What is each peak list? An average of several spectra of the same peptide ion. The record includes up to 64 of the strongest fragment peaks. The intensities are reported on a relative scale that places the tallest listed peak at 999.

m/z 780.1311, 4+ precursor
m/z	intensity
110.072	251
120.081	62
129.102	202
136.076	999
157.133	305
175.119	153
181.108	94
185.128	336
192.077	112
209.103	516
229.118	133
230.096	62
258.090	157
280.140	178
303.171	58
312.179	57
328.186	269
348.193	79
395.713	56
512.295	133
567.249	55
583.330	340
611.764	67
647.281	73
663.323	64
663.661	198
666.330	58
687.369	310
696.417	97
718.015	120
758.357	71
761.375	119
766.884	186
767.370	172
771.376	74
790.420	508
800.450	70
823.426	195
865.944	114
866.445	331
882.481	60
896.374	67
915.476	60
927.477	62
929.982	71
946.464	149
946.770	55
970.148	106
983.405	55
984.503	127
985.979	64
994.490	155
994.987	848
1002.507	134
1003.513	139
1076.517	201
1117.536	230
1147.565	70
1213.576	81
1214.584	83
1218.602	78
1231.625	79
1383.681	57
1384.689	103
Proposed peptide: AHATGEVDDSKFN[+0.9840]VLGGSIAYGHPFAATGAR
Probability: 0.99
PTMs: deamidation on N13
Calculated monoisotopic mass: 3116.4952 Da
Backbone bonds with an ion: 13 of 30
Species: Escherichia coli
Peak assignments: 175.119: y1 | 790.420: y8 | 395.713: y8 2+ | 927.477: y9 | 984.503: y10 | 1147.565: y11 | 1218.602: y12 | 766.884: y16 2+ | 823.426: y17 2+ | 209.103: b2 | 280.140: b3 | 567.249: b6 | 896.374: b9 | 983.405: b10 | 985.979: b20 2+ | 181.108: a2 | 157.133: int IA-CO | 185.128: int IA | 229.118: int EV | 328.186: int N[+0.9840]VL | 348.193: int IAY | 110.072: imm. H | 120.081: imm. F | 136.076: imm. Y

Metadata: This sample is of Escherichia coli origin. Spectra were acquired by HCD fragmentation.